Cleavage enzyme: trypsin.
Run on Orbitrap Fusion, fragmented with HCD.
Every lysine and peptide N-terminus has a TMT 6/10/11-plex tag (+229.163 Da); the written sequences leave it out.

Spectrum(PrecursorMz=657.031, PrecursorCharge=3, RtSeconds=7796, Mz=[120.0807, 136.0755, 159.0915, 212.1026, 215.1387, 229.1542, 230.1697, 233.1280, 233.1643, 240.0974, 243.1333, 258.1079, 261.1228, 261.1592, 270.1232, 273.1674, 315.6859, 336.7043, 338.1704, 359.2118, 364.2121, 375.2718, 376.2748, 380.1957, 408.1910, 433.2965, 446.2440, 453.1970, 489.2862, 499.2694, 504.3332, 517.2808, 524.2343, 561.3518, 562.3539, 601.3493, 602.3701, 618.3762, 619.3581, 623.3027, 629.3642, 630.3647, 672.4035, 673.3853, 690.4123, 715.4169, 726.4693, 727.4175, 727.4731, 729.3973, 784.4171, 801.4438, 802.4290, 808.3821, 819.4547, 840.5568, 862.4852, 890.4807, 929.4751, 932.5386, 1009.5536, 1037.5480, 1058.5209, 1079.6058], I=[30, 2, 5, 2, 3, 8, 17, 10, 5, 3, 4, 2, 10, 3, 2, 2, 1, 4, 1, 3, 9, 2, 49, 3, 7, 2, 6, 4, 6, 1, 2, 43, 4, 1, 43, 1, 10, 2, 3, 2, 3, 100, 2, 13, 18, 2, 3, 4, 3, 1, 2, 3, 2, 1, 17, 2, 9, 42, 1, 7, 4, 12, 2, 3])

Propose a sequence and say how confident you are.
ESAIPYFLEQWK
Confidence: near certain, 99%
Lower-ranked matches: none in contention

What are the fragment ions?
120.0807 → imm F
136.0755 → imm Y
159.0915 → imm W
215.1387 → int(LE-CO)
230.1697 → intact tag
233.1280 → int(PY-CO)
233.1643 → int(FL-CO)
240.0974 → int(EQ-H2O)
243.1333 → int(LE)
258.1079 → int(EQ)
261.1228 → int(PY)
261.1592 → int(FL)
273.1674 → y2-NH3^2
359.2118 → b1
376.2748 → y1
408.1910 → int(PYF)
446.2440 → b2
489.2862 → a3
499.2694 → b3-H2O
517.2808 → b3
562.3539 → y2
602.3701 → a4
630.3647 → b4
672.4035 → y3-H2O
673.3853 → y3-NH3
690.4123 → y3
727.4175 → b5
801.4438 → y4-H2O
802.4290 → y4-NH3
819.4547 → y4
862.4852 → a6
890.4807 → b6
932.5386 → y5
1009.5536 → a7
1037.5480 → b7
1079.6058 → y6

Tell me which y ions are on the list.
y1, y2, y3, y4, y5 and y6.

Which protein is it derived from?
Anoctamin (wwk, Q9V416), residues 542 to 553.

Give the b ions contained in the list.
b1, b2, b3, b4, b5, b6 and b7.

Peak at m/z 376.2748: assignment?
You are looking at y1 at m/z 376.2748, which corresponds to the last residue (K), charge 1+.